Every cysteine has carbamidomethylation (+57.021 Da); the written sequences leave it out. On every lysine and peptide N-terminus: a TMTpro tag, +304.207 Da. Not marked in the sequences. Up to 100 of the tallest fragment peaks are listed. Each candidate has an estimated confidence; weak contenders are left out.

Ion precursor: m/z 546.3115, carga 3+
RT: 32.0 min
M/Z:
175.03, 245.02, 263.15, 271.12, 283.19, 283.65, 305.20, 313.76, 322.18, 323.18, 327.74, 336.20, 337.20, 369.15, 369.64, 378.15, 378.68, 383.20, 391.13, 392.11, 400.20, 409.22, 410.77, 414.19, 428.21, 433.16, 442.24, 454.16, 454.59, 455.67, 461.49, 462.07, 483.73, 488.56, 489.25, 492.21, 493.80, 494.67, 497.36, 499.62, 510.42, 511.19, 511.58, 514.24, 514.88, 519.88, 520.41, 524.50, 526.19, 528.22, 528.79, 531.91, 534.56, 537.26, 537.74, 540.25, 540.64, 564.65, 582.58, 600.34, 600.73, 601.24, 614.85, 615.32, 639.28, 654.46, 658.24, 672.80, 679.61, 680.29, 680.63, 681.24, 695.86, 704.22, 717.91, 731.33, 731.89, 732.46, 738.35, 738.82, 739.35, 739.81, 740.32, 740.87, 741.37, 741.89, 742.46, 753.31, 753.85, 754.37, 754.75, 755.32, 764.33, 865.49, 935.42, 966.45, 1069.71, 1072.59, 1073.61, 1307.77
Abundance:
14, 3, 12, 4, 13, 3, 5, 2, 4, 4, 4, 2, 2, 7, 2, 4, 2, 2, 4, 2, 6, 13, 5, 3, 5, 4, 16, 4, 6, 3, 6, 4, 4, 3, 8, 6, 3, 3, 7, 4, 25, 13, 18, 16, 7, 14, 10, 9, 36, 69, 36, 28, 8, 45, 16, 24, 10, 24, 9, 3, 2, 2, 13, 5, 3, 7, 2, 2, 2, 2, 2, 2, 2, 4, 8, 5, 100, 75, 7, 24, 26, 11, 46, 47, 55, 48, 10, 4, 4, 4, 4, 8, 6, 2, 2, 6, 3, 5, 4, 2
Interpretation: HVLTTSERPHR (99%)
Molecular formula: C64[13C]7H118N22[15N]2O20
Calculated monoisotopic mass: 1635.9130 Da
Precursor error: -0.2 ppm
Explained intensity: 21%
Cleavages seen: 6 of 10
From protein: Protein containing aminopeptidase domain (KY5_0152c, A0A291Q0F9)
Protein positions: 267-277
Observed mass: 1635.913 Da
Residues whose order the peaks leave open: V2-L3, T5-E7, P9-H10
Assigned peaks:
y1 175.03
y4 2+ 283.19
y3 409.22
a1 414.19
b1 442.24
y8 2+ 492.21
b7 2+ 537.26
prec-H2O 3+ 540.64
b8 2+ 614.85
b3 654.46
b10 2+ 731.89
b4 755.32
b7 1072.59
b7 iso1 1073.61

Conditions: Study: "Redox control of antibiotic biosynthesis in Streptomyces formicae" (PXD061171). Sample from Streptomyces formicae. Sample details: material: whole-cell biomass; medium: SFM agar; time: 5 days growth. The digest was prepared with trypsin. Acquired on Orbitrap Eclipse with CID. Low-resolution MS/MS; allow 0.5 m/z on fragment masses.